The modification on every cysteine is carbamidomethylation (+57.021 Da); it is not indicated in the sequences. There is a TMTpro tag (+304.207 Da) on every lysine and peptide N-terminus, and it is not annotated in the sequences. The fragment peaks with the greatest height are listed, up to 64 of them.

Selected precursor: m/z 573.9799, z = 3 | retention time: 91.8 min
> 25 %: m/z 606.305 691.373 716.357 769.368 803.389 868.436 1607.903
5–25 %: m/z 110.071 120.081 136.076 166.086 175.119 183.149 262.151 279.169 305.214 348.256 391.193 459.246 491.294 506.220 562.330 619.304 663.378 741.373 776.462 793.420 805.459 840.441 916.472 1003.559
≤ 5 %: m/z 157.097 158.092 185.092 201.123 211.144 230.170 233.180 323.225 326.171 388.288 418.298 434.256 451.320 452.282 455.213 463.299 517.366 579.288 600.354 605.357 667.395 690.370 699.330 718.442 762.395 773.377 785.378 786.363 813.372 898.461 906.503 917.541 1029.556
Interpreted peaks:
| m/z | ion |
|---|---|
| 175.119 | y1 |
| 262.151 | y2 |
| 391.193 | y3 |
| 506.220 | y4 |
| 619.304 | y5 |
| 716.357 | y6 |
| 803.389 | y7 |
| 916.472 | y8 |
| 1029.556 | y9 |
| 491.294 | b1 |
| 562.330 | b2 |
| 691.373 | b3 |
| 917.541 | b5 |
| 158.092 | y1-NH3 |
| 699.330 | y6-NH3 |
| 785.378 | y7-H2O |
| 786.363 | y7-NH3 |
| 898.461 | y8-H2O |
| 463.299 | a1 |
| 663.378 | a3 |
| 157.097 | internal SP-CO |
| 183.149 | internal PL-CO |
| 185.092 | internal SP |
| 201.123 | internal LS |
| 211.144 | internal PL |
| 326.171 | internal PLD |
| 455.213 | internal PLDE |
| 305.214 | tag ion |
Suggested sequence: WAELLSPLDESR
Match confidence: 0.99
Calculated monoisotopic mass: 1718.9164 Da; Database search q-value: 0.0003; From protein: Proline rich 36 (Prr36, D3ZUH5); Species: Rattus norvegicus; Measured neutral mass: 1718.918 Da; Residues whose order the peaks leave open: none

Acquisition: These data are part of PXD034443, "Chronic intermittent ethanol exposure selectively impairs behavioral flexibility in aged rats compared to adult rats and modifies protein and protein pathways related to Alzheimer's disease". Species sampled: Rattus norvegicus. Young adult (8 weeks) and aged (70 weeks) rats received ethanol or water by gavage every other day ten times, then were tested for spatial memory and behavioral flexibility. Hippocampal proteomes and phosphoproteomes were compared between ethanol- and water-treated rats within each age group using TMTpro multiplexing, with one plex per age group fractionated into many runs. Recorded for this sample: material: hippocampus; time: aged (70 weeks old at start); tmt mix: ethanol gavage and water gavage rats; fraction: 17. Protease: trypsin. What were the spectra measured on? Q Exactive HF.